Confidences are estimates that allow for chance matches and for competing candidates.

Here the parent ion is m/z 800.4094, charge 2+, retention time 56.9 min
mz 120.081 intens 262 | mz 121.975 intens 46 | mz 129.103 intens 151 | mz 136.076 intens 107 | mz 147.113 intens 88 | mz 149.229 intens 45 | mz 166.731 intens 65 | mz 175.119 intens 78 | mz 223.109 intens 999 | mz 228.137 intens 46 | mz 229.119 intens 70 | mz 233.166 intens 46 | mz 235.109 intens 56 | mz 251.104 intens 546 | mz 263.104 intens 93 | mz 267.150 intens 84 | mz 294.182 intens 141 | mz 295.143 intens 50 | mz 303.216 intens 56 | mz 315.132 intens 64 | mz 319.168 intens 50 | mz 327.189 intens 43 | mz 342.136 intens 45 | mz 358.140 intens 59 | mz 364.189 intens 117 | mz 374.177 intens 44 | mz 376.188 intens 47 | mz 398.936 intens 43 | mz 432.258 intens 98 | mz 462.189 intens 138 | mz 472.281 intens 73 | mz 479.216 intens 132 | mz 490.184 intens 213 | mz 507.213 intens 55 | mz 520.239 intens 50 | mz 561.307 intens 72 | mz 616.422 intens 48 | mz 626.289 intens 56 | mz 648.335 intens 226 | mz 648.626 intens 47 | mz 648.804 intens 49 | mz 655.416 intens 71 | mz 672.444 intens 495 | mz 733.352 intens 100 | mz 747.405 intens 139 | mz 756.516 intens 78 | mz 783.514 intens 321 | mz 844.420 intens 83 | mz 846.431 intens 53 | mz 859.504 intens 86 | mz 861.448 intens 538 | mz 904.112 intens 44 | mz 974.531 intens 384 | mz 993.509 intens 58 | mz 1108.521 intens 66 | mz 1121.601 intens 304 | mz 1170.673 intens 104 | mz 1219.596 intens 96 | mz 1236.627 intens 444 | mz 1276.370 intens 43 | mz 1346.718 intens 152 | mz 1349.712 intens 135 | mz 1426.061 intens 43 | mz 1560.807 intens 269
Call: SYIDFLNVSEERK, 0.99
PTMs: none
Chemical formula: C71H110N18O24
Calculated monoisotopic mass: 1598.7940 Da
Mass error: +6.4 ppm
Cleavages seen: 11 of 12
Organism: Homo sapiens
Observed mass: 1598.804 Da
Assignments: 223.109 is a2 | 251.104 is b2 | 861.448 is y7 | 1236.627 is y10 | 974.531 is y8 | 1121.601 is y9 | 120.081 is imm(F) | 648.335 is y5 | 129.103 is y1-H2O | 747.405 is y6 | 1349.712 is y11 | 479.216 is b4 | 364.189 is b3 | 136.076 is imm(Y) | 432.258 is y3 | 1219.596 is y10-NH3 | 263.104 is internal-DF | 147.113 is y1 | 844.420 is y7-NH3 | 561.307 is y4 | 229.119 is internal-ID | 626.289 is b5 | 235.109 is internal-DF-CO | 303.216 is y2 | 376.188 is internal-IDF | 228.137 is internal-LN

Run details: Sample from Homo sapiens. Conditions of this sample: clinical group: histologically normal; time: adult; material: heart; extract: basic reversed-phase peptide fractionation; method: basic reversed-phase fractionation, LTQ Orbitrap Velos; fraction: 23. Fragmentation was done with HCD.